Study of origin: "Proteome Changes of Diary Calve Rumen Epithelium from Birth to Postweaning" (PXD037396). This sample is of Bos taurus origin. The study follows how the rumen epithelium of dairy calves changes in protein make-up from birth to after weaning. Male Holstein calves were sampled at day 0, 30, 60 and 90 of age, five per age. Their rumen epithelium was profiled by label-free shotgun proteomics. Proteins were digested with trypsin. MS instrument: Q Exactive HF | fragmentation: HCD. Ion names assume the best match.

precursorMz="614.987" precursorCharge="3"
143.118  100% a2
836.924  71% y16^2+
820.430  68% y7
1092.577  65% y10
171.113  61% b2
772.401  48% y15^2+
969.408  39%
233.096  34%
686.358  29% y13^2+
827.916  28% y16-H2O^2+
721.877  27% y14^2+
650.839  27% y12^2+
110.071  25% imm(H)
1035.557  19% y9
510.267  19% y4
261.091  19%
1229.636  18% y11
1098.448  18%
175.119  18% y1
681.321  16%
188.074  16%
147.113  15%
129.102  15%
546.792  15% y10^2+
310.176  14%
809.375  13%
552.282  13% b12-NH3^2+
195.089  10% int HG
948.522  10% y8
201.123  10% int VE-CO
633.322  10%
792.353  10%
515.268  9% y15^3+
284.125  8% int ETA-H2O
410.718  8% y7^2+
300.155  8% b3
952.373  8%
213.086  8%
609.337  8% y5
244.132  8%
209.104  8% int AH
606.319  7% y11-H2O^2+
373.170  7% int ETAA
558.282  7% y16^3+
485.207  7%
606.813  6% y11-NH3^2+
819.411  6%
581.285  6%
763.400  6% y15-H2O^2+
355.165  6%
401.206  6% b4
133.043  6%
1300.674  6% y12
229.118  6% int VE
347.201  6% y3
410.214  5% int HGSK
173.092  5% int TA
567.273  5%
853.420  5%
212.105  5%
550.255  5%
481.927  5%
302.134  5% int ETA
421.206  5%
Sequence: AVETAAAHGSKPNVYATR
Confidence: very strong
Formula: C79H127N25O26
Calculated monoisotopic mass: 1841.9384 Da
Backbone bonds with an ion: 14 of 17
Organism: Bos taurus
Order not fixed by the main ion series: A1-V2, P12-N13, A16-T17